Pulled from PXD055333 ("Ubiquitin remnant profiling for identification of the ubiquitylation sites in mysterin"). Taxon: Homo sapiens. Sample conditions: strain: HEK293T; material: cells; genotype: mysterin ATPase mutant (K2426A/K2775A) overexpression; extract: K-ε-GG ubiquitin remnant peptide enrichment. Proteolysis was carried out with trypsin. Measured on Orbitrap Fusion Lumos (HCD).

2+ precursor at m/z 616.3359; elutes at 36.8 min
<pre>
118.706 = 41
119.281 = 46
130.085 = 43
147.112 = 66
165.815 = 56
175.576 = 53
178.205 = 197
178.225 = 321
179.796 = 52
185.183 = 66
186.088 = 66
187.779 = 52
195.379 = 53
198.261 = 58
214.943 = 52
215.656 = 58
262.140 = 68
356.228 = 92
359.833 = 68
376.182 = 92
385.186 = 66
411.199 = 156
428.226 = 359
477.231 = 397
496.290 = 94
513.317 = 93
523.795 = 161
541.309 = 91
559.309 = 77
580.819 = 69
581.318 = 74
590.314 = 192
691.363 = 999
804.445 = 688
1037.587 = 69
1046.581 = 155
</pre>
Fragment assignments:
ion	m/z
y1	147.112
y2	262.140
y3	376.182
y4	477.231
y5	590.314
y6	691.363
y7	804.445
y8	1046.581
y8++	523.795
y9++	580.819
b2	186.088
b3	428.226
b4	541.309
y1-NH3	130.085
b3-NH3	411.199
a4	513.317
K[GG]I internal	356.228
y9++ M+1	581.318
Suggested sequence: ANK[GG]ITITNDK
Estimated probability: 0.99
Modified residues: a diglycine remnant of ubiquitin on K3
Calculated mass: 1230.6568 Da
Mass error: +0.4 ppm
Matched intensity: 72%
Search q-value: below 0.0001